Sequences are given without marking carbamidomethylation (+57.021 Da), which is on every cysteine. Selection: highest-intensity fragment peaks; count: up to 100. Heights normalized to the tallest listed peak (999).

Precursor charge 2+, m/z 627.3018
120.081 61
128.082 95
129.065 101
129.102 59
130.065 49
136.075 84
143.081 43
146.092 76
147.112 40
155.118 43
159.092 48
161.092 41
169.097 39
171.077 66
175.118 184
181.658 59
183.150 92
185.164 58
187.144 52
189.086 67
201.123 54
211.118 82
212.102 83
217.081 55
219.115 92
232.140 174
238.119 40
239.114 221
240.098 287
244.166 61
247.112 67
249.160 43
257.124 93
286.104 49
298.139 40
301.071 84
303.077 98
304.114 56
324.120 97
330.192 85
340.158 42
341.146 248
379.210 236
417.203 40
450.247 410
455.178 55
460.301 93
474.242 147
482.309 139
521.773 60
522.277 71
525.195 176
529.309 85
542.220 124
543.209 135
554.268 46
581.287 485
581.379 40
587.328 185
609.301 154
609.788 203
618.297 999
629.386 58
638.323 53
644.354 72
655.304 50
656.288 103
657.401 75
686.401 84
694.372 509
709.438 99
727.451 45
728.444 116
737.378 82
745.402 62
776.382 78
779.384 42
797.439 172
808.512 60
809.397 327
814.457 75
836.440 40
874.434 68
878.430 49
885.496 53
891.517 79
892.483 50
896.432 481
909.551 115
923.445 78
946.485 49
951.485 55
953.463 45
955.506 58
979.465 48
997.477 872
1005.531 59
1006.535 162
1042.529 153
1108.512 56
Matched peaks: y1 +R (175.118), y2 +G (232.140), y3 +F (379.210), y4 +A (450.247), y5 +M (581.287), y6 +L (694.372), y7 +D (809.397), y8 +S (896.432), y9 +T (997.477), b2 +QQ (257.124), y8-H2O (878.430), y9-H2O (979.465), y10-NH3 (1108.512), y10-H2O 2+ (554.268), b2-H2O (239.114), b2-NH3 (240.098), b3-H2O (340.158), b3-NH3 (341.146), b5-H2O (542.220), b5-NH3 (543.209), b6-H2O (655.304), b6-NH3 (656.288), precursor-H2O 2+ (618.297), internal TS-CO (161.092), internal TS-H2O (171.077), internal TS (189.086), internal TSD-H2O (286.104), internal TSD (304.114), immonium F (120.081)
Call: QQTSDLMAFGR, 99%
Mods: none
Elemental formula: C52H84N16O18S
Monoisotopic mass: 1252.5870 Da
Precursor mass error: +1.6 ppm
Matched intensity: 54%
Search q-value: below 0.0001
Protein's organism: Mycobacterium tuberculosis
Looks chimeric with: ATTATVQVPIPR (2+, m/z 627.37): y4 (482.309), y5 (581.379), y6 (709.438), y8 (909.551)

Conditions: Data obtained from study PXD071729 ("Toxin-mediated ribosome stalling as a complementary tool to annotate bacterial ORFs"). Biological source: Mycobacterium tuberculosis H37Rv. Enzyme: trypsin. The mass spectrometer was Orbitrap Eclipse.